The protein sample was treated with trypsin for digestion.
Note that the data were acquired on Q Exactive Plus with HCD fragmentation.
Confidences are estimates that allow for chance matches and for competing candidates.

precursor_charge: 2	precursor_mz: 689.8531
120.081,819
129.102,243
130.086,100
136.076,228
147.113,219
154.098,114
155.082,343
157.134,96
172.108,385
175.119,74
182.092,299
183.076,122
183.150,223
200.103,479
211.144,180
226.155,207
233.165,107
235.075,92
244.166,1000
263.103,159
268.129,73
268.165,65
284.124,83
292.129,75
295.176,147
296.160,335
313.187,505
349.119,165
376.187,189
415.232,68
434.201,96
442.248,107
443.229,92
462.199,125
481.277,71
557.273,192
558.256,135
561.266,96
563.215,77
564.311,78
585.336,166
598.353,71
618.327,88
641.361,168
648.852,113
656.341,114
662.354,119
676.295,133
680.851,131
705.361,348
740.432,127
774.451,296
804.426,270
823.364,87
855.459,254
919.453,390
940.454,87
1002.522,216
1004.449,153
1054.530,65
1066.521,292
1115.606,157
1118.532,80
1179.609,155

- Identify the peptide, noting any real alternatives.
  QALFDVSM(+15.99)NIPK
Match confidence: 0.99

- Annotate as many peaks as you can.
  120.081 is Imm-F, 129.102 is y1-H2O, 130.086 is y1-NH3, 147.113 is y1, 172.108 is a2, 182.092 is b2-H2O, 183.076 is b2-NH3, 183.150 is IP-CO internal, 200.103 is b2, 211.144 is IP internal, 226.155 is y2-H2O, 235.075 is SM(+15.99) internal, 244.166 is y2, 263.103 is FD internal, 295.176 is b3-H2O, 296.160 is b3-NH3, 313.187 is b3, 349.119 is SM(+15.99)N internal, 376.187 is LFD internal, 442.248 is b4-H2O, 443.229 is b4-NH3, 462.199 is SM(+15.99)NI internal, 557.273 is b5-H2O, 558.256 is b5-NH3, 618.327 is y5, 641.361 is y6-CH4SO, 656.341 is b6-H2O, 680.851 is precursor-H2O++, 705.361 is y6, 740.432 is y7-CH4SO, 804.426 is y7, 855.459 is y8-CH4SO, 919.453 is y8, 1002.522 is y9-CH4SO, 1004.449 is b9-H2O, 1066.521 is y9, 1115.606 is y10-CH4SO, 1179.609 is y10